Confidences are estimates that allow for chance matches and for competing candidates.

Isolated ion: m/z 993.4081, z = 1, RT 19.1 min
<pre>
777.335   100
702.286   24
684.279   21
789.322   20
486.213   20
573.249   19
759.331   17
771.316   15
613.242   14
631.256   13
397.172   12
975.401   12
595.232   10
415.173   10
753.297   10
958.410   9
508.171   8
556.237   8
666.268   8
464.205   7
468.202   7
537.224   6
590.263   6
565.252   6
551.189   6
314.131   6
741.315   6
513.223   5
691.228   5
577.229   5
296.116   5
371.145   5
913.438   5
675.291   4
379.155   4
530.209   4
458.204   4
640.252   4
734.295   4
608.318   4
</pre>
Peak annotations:
  777.34 y7
  702.29 b7
  684.28 b7-H2O
  789.32 b8
  486.21 PDTTA internal
  573.25 PDTTAS internal
  759.33 y7-H2O
  771.32 b8-H2O
  613.24 b6-H2O
  631.26 b6
  975.40 precursor-H2O
  415.17 PDTT internal
  464.21 y4
  565.25 y5
  314.13 b3
  530.21 b5
Potential peptides:
#1 SEPDTTASW (confident)
Modifications: none
Intensity explained: 67%
Backbone bonds with an ion: 7 of 8
Protein's organism: Homo sapiens

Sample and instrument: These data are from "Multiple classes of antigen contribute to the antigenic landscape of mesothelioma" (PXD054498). Sampled organism(s): Homo sapiens. The sample: material: pleural effusion cells; clinical group: epithelioid malignant pleural mesothelioma; extract: HLA class I peptides (W6/32 immunoprecipitation). Protease: none. Recorded on Bruker Daltonics timsTOF series.